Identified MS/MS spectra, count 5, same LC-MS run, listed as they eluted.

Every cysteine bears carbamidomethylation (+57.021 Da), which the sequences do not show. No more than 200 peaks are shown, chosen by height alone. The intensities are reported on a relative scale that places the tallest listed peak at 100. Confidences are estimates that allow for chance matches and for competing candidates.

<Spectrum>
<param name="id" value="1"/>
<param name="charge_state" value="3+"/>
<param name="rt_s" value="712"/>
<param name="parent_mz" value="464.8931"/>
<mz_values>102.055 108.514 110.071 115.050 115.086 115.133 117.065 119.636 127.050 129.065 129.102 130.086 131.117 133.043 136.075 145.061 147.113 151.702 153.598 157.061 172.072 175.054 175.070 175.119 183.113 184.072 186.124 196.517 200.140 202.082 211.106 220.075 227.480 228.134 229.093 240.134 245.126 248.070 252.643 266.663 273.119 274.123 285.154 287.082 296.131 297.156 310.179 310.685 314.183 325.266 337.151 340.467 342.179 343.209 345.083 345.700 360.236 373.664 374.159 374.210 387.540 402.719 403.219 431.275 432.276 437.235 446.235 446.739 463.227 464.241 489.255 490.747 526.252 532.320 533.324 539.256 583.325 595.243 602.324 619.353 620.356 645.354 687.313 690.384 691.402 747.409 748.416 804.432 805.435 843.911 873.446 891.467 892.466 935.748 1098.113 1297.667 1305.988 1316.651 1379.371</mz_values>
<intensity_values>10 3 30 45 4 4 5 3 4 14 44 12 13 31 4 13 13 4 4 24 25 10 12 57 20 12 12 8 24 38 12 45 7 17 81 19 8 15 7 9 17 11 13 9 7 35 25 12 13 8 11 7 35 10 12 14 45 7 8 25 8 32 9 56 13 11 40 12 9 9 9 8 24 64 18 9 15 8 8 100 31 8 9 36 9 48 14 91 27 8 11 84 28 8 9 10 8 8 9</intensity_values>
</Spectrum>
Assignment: GGNLCSGGASTAGKR [confident, 99%]
Identified fragments: 115.050: b2; 117.065: internal SG-CO; 127.050: internal SG-H2O; 129.065: internal GA; 133.043: imm C(cam); 145.061: internal SG; 172.072: internal GN; 175.119: y1; 184.072: internal SGG-H2O; 186.124: internal GK; 200.140: internal NL-CO; 202.082: internal SGG; 220.075: internal CS-CO; 228.134: internal NL; 229.093: b3; 248.070: internal CS; 266.663: y5++; 273.119: internal SGGA; 274.123: internal LC; 285.154: internal GNL; 310.179: y6++; 314.183: a4; 342.179: b4; 343.209: y3-NH3; 345.700: y7++; 360.236: y3; 374.210: y8++; 402.719: y9++; 403.219: y9++ M+1; 431.275: y4; 432.276: y4 M+1; 437.235: y10-H2O++; 446.235: y10++; 446.739: y10++ M+1; 526.252: y11++; 532.320: y5; 533.324: y5 M+1; 602.324: y6-NH3; 619.353: y6; 620.356: y6 M+1; 690.384: y7; 747.409: y8; 748.416: y8 M+1; 804.432: y9; 805.435: y9 M+1; 873.446: y10-H2O; 891.467: y10; 892.466: y10 M+1

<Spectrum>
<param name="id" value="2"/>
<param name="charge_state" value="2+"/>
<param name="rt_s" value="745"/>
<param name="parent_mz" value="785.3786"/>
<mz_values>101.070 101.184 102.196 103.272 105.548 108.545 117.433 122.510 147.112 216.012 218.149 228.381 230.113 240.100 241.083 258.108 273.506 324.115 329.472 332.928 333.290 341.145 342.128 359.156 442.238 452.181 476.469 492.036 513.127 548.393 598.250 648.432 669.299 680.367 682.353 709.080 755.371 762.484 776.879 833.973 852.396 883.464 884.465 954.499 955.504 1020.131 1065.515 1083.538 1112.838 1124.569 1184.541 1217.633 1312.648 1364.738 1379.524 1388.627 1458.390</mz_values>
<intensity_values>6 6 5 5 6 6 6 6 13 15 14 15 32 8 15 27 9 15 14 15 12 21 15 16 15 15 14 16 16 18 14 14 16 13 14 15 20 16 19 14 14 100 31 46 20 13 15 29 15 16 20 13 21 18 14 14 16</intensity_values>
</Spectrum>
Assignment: QETQEAPGPREEAK [confident, 99%]
Identified fragments: 101.070: a1; 147.112: y1; 218.149: y2; 230.113: a2; 240.100: b2-H2O; 241.083: b2-NH3; 258.108: b2; 341.145: b3-H2O; 342.128: b3-NH3; 359.156: b3; 442.238: y8++; 598.250: b5-H2O; 883.464: y8; 884.465: y8 M+1; 954.499: y9; 955.504: y9 M+1; 1065.515: y10-H2O; 1083.538: y10; 1312.648: y12

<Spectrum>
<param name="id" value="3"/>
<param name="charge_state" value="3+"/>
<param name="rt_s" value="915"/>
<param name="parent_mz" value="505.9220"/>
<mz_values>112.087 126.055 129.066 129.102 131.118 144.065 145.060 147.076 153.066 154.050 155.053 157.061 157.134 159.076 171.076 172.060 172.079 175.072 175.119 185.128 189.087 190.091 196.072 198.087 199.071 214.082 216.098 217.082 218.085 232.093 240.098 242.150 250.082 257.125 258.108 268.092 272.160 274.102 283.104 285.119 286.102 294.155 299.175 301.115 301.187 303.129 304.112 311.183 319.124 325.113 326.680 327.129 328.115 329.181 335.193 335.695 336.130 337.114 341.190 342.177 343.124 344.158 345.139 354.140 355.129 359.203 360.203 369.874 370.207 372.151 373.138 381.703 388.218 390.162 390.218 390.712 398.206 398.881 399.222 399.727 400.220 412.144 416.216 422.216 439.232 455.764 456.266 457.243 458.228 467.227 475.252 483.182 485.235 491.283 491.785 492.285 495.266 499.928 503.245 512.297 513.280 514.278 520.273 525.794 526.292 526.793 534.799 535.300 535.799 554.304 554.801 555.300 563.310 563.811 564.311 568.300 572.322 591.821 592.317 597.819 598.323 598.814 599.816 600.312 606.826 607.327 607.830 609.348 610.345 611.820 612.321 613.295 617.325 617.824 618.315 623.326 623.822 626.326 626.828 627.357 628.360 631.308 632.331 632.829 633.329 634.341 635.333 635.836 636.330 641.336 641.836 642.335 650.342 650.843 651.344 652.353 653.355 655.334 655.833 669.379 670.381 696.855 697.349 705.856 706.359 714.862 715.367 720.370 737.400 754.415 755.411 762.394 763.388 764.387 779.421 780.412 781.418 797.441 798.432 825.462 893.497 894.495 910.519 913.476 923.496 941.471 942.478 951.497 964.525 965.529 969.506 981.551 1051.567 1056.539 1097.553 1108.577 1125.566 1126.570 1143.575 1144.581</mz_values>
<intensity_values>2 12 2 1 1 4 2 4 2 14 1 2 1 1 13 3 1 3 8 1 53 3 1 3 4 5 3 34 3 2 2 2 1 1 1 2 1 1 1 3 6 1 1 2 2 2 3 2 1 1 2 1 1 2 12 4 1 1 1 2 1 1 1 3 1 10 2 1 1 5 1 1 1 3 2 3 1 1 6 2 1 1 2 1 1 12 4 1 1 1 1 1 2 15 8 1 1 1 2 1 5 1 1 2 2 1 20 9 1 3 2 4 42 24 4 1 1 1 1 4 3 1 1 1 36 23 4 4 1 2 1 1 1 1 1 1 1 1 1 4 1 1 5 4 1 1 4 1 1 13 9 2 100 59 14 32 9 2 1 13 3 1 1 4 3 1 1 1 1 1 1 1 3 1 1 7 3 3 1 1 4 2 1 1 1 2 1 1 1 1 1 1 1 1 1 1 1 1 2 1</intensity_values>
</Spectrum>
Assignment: SESSGSALQPGRPSR [confident, 99%]
Identified fragments: 112.087: imm R-NH3; 145.060: internal SG; 147.076: internal SS-CO; 157.061: internal SS-H2O; 157.134: internal AL-CO; 159.076: internal SA; 175.072: internal SS; 175.119: y1; 185.128: internal AL; 189.087: a2; 190.091: a2 M+1; 198.087: internal GSA-H2O; 199.071: b2-H2O; 214.082: internal SSG-H2O; 216.098: internal GSA; 217.082: b2; 218.085: b2 M+1; 232.093: internal SSG; 242.150: internal LQ; 272.160: internal SAL; 286.102: b3-H2O; 303.129: internal SGSA; 304.112: b3; 311.183: internal PGR; 319.124: internal SSGS; 326.680: y6-NH3++; 329.181: internal GSAL; 335.193: y6++; 335.695: y6++ M+1; 341.190: y3-H2O; 342.177: y3-NH3; 359.203: y3; 360.203: y3 M+1; 373.138: b4-H2O; 390.218: y7-H2O++; 390.712: y7-NH3++; 399.222: y7++; 399.727: y7++ M+1; 400.220: internal SALQ; 455.764: y8++; 456.266: y8++ M+1; 491.283: y9++; 491.785: y9++ M+1; 492.285: y9++ M+2; 495.266: internal PGRPS; 525.794: y10-H2O++; 526.292: y10-H2O++ M+1; 526.793: y10-H2O++ M+2; 534.799: y10++; 535.300: y10++ M+1; 535.799: y10++ M+2; 554.304: y11-H2O++; 554.801: y11-H2O++ M+1; 555.300: y5-NH3; 563.310: y11++; 563.811: y11++ M+1; 564.311: y11++ M+2; 572.322: y5; 597.819: y12-H2O++; 598.323: y12-H2O++ M+1; 606.826: y12++; 607.327: y12++ M+1; 607.830: y12++ M+2; 641.336: y13-H2O++; 641.836: y13-H2O++ M+1; 642.335: y13-H2O++ M+2; 650.342: y13++; 650.843: y13++ M+1; 651.344: y13++ M+2; 652.353: y6-NH3; 653.355: y6-NH3 M+1; 669.379: y6; 670.381: y6 M+1; 705.856: y14-H2O++; 706.359: y14-H2O++ M+1; 714.862: y14++; 715.367: y14++ M+1; 779.421: y7-H2O; 780.412: y7-NH3; 781.418: y7-NH3 M+1; 797.441: y7; 893.497: y8-NH3; 894.495: y8-NH3 M+1; 910.519: y8; 964.525: y9-NH3; 965.529: y9-NH3 M+1; 981.551: y9; 1051.567: y10-NH3; 1108.577: y11-NH3

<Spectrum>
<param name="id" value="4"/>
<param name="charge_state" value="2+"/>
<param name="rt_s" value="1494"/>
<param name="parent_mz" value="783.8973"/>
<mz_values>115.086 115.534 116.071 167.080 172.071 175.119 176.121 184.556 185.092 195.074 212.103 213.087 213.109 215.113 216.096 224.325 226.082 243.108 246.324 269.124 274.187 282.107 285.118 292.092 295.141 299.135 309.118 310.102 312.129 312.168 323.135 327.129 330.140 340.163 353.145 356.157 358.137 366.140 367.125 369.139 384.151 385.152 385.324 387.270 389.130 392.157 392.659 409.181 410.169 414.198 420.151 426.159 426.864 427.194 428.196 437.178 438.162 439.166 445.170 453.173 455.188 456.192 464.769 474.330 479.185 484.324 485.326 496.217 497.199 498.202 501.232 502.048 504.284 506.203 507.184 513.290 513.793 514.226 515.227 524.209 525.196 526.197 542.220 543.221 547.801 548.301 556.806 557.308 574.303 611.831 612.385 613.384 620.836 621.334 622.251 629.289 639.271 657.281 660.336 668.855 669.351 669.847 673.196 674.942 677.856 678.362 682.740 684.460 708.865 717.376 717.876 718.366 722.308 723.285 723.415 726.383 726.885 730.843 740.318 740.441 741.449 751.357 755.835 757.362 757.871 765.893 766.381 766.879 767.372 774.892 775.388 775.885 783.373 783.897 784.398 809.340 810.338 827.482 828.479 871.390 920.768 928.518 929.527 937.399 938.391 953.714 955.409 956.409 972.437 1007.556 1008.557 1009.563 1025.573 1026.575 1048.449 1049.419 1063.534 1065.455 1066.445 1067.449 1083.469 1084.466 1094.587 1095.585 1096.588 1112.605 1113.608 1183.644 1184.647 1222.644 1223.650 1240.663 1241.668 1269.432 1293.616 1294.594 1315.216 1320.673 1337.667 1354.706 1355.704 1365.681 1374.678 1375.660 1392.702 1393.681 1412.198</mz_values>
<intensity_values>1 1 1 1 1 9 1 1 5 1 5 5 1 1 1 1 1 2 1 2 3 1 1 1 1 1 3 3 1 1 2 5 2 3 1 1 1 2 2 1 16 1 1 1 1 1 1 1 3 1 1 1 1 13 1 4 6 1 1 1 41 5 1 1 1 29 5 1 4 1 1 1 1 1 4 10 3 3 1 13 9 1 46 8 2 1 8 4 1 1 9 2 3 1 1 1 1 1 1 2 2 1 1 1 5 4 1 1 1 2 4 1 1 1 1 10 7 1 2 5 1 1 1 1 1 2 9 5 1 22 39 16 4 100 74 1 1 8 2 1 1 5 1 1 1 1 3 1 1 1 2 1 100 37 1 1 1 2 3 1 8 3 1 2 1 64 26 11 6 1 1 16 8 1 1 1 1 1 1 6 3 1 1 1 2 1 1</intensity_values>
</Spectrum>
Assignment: DPNGASPTSQQPLVR [confident, 99%]
Identified fragments: 172.071: internal NG; 175.119: y1; 176.121: y1 M+1; 185.092: a2; 195.074: b2-H2O; 212.103: internal PN; 213.087: b2; 213.109: internal PN M+1; 216.096: internal SQ; 243.108: internal NGA; 269.124: internal PNG; 274.187: y2; 299.135: a3; 309.118: b3-H2O; 310.102: b3-NH3; 327.129: b3; 330.140: internal NGAS; 340.163: internal PNGA; 356.157: a4; 366.140: b4-H2O; 367.125: b4-NH3; 384.151: b4; 385.152: b4 M+1; 387.270: y3; 414.198: internal PTSQ; 427.194: a5; 428.196: a5 M+1; 437.178: b5-H2O; 438.162: b5-NH3; 439.166: b5-NH3 M+1; 455.188: b5; 456.192: b5 M+1; 484.324: y4; 485.326: y4 M+1; 504.284: y9-H2O++; 513.290: y9++; 513.793: y9++ M+1; 514.226: a6; 515.227: a6 M+1; 524.209: b6-H2O; 525.196: b6-NH3; 526.197: b6-NH3 M+1; 542.220: b6; 543.221: b6 M+1; 547.801: y10-H2O++; 548.301: y10-H2O++ M+1; 556.806: y10++; 557.308: y10++ M+1; 611.831: y12-H2O++; 612.385: y5; 613.384: y5 M+1; 620.836: y12++; 621.334: y12++ M+1; 622.251: b7-NH3; 639.271: b7; 668.855: y13-H2O++; 669.351: y13-H2O++ M+1; 669.847: y13-H2O++ M+2; 677.856: y13++; 678.362: y13++ M+1; 717.376: y14-H2O++; 717.876: y14-NH3++; 722.308: b8-H2O; 723.415: y6-NH3; 726.383: y14++; 726.885: y14++ M+1; 740.318: b8; 740.441: y6; 741.449: y6 M+1; 774.892: prec-H2O++; 775.388: prec-NH3++; 775.885: prec-NH3++ M+1; 783.897: prec++; 784.398: prec++ M+1; 809.340: b9-H2O; 810.338: b9-H2O M+1; 928.518: y8; 929.527: y8 M+1; 937.399: b10-H2O; 955.409: b10; 956.409: b10 M+1; 1007.556: y9-H2O; 1025.573: y9; 1026.575: y9 M+1; 1065.455: b11-H2O; 1066.445: b11-NH3; 1067.449: b11-NH3 M+1; 1083.469: b11; 1084.466: b11 M+1; 1094.587: y10-H2O; 1095.585: y10-NH3; 1096.588: y10-NH3 M+1; 1112.605: y10; 1113.608: y10 M+1; 1183.644: y11; 1184.647: y11 M+1; 1222.644: y12-H2O; 1223.650: y12-H2O M+1; 1240.663: y12; 1241.668: y12 M+1; 1293.616: b13; 1354.706: y13; 1355.704: y13 M+1; 1375.660: b14-NH3

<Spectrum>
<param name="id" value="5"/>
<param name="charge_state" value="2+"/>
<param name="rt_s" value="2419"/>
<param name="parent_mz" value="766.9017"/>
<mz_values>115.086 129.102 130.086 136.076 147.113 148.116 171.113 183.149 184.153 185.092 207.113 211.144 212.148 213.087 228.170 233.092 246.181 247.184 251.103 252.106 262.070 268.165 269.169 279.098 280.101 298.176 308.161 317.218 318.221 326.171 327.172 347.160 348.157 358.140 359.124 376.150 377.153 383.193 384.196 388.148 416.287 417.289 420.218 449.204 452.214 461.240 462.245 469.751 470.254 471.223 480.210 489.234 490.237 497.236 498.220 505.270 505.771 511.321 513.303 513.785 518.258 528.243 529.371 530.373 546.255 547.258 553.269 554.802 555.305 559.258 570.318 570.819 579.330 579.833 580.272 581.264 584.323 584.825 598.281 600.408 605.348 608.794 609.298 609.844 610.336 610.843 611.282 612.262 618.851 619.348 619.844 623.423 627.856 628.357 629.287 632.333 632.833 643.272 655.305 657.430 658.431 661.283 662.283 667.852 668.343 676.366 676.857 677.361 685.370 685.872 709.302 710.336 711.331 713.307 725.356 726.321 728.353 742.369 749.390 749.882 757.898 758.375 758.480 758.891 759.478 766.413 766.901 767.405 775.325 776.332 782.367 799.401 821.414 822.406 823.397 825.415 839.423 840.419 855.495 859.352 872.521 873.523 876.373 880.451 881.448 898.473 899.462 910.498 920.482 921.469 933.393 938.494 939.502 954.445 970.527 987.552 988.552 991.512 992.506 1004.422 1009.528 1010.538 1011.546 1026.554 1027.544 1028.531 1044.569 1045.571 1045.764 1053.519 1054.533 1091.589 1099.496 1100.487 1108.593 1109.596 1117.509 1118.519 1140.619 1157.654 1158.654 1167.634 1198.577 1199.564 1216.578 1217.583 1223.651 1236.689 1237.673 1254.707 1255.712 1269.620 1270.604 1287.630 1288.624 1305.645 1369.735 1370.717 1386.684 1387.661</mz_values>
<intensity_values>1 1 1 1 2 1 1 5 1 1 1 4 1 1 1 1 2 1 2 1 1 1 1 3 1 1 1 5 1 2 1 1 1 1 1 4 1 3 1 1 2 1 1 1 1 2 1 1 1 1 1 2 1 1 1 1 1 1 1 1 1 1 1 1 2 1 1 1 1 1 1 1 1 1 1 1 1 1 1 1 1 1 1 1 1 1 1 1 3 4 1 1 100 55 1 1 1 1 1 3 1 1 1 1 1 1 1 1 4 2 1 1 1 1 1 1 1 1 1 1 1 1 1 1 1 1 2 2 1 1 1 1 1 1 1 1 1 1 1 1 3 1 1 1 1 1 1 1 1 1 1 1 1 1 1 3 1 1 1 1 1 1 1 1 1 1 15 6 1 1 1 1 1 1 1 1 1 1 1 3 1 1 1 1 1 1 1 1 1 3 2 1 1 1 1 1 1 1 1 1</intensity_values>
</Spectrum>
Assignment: YDPLGDNTGALVAVK [confident, 99%]
Identified fragments: 129.102: y1-H2O; 130.086: y1-NH3; 136.076: imm Y; 147.113: y1; 148.116: y1 M+1; 171.113: internal LG; 183.149: internal PL-CO; 184.153: internal PL-CO M+1; 185.092: internal DP-CO; 211.144: internal PL; 212.148: internal PL M+1; 213.087: internal DP; 228.170: y2-H2O; 246.181: y2; 247.184: y2 M+1; 251.103: a2; 252.106: a2 M+1; 268.165: internal PLG; 269.169: internal PLG M+1; 279.098: b2; 280.101: b2 M+1; 317.218: y3; 318.221: y3 M+1; 326.171: internal DPL; 327.172: internal DPL M+1; 348.157: a3; 358.140: b3-H2O; 376.150: b3; 377.153: b3 M+1; 383.193: internal DPLG; 384.196: internal DPLG M+1; 388.148: internal GDNT; 416.287: y4; 417.289: y4 M+1; 461.240: a4; 462.245: a4 M+1; 471.223: b4-H2O; 489.234: b4; 490.237: b4 M+1; 497.236: internal PLGDN; 513.785: y11-H2O++; 518.258: a5; 528.243: b5-H2O; 529.371: y5; 530.373: y5 M+1; 546.255: b5; 547.258: b5 M+1; 570.819: y12-NH3++; 579.330: y12++; 579.833: y12++ M+1; 598.281: internal PLGDNT; 600.408: y6; 618.851: y13-H2O++; 619.348: y13-NH3++; 619.844: y13-NH3++ M+1; 627.856: y13++; 628.357: y13++ M+1; 643.272: b6-H2O; 657.430: y7; 658.431: y7 M+1; 661.283: b6; 662.283: b6 M+1; 676.366: y14-H2O++; 676.857: y14-NH3++; 677.361: y14-NH3++ M+1; 685.370: y14++; 685.872: y14++ M+1; 757.898: prec-H2O++; 758.480: y8; 759.478: y8 M+1; 766.901: prec++; 767.405: prec++ M+1; 775.325: b7; 776.332: b7 M+1; 855.495: y9-NH3; 859.352: b8-NH3; 872.521: y9; 873.523: y9 M+1; 876.373: b8; 933.393: b9; 970.527: y10-NH3; 987.552: y10; 988.552: y10 M+1; 1026.554: y11-H2O; 1027.544: y11-NH3; 1044.569: y11; 1045.571: y11 M+1; 1099.496: b11-H2O; 1100.487: b11-NH3; 1117.509: b11; 1118.519: b11 M+1; 1140.619: y12-NH3; 1157.654: y12; 1158.654: y12 M+1; 1198.577: b12-H2O; 1199.564: b12-NH3; 1216.578: b12; 1217.583: b12 M+1; 1236.689: y13-H2O; 1237.673: y13-NH3; 1254.707: y13; 1255.712: y13 M+1; 1269.620: b13-H2O; 1270.604: b13-NH3; 1287.630: b13; 1288.624: b13 M+1; 1369.735: y14; 1386.684: b14

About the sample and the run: Conditions of this sample: run type: standard. The peptide ions were fragmented by HCD. The sample consists of synthetic peptides.